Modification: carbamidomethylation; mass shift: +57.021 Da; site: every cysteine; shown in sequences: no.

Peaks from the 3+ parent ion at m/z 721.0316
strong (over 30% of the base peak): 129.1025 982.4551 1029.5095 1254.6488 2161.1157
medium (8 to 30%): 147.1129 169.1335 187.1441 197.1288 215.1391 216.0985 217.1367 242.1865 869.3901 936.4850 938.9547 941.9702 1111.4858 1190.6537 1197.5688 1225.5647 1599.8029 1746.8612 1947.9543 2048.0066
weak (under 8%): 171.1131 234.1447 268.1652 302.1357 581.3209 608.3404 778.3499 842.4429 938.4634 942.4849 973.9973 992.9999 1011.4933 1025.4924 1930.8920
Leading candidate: ITAEFGCKPVEGM(+15.99)LSHQLK - 90%
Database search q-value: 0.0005
Source protein: Proliferation-associated protein 2G4 (LOC113500761, A0A7E5W9Y2)
Taxon: Trichoplusia ni
Precursor neutral mass: 2160.073 Da
Peak annotations:
m/z 129.1025: y1-H2O+
m/z 147.1129: y1+
m/z 187.1441: a2+
m/z 197.1288: b2-H2O+
m/z 215.1391: b2+
m/z 242.1865: y2-H2O+
m/z 268.1652: b3-H2O+
m/z 302.1357: TAE internal
m/z 938.4634: y16++
m/z 1190.6537: y11-CH4SO+
m/z 1254.6488: y11+
m/z 1599.8029: y14+
m/z 1746.8612: y15+
m/z 2048.0066: y18+

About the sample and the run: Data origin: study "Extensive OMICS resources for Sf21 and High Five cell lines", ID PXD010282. Organisms in this study: Spodoptera frugiperda and Trichoplusia ni. Enzymatic digestion was performed using trypsin. Note that fragments of known charge are reported as if singly charged.